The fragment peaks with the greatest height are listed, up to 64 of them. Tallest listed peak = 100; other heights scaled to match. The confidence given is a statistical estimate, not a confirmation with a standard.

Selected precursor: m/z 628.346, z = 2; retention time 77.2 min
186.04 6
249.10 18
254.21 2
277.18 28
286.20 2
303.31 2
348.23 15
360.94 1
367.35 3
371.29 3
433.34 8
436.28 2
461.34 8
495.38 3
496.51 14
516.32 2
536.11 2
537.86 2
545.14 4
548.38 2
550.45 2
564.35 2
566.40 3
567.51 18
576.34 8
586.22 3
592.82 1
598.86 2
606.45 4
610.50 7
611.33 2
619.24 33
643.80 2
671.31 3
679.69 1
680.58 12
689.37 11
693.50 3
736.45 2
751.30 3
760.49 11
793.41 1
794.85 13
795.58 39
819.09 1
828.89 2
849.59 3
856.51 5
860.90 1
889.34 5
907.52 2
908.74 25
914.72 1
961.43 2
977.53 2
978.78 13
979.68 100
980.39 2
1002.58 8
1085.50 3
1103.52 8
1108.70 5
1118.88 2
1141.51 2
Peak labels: y2 +TK(+6) = 254.21, y3 +L = 367.35, y4 +E = 496.51, y5 +A = 567.51, y6 +L = 680.58, y7 +D = 795.58, y8 +L = 908.74, y9 +A = 979.68, y10 +E = 1108.70, b2 +FE = 277.18, b3 +A = 348.23, b4 +L = 461.34, b5 +D = 576.34, b6 +L = 689.37, b7 +A = 760.49, b9 +EL = 1002.58, b10 +T = 1103.52, y5-NH3 = 550.45, a2 = 249.10, a4 = 433.34, p-H2O++ = 619.24
Likeliest peptide: FEALDLAELTK(+6)
Conf.: 0.99
Alternatives: none
Chemical formula: C51[13C]6H92N12O19
Calculated mass: 1254.6803 Da
Explained intensity: 74%
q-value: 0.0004
Organism: Mus musculus
Observed mass: 1254.677 Da

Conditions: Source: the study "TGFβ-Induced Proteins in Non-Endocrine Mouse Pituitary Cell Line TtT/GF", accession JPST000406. Material from Mus musculus was analysed. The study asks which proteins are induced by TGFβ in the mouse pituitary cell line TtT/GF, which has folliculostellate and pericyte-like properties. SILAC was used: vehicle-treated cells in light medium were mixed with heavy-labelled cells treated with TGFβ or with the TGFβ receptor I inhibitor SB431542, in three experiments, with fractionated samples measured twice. The protease here was trypsin. Data acquired on LTQ Orbitrap. MS2 resolution: low (0.5 m/z tolerance).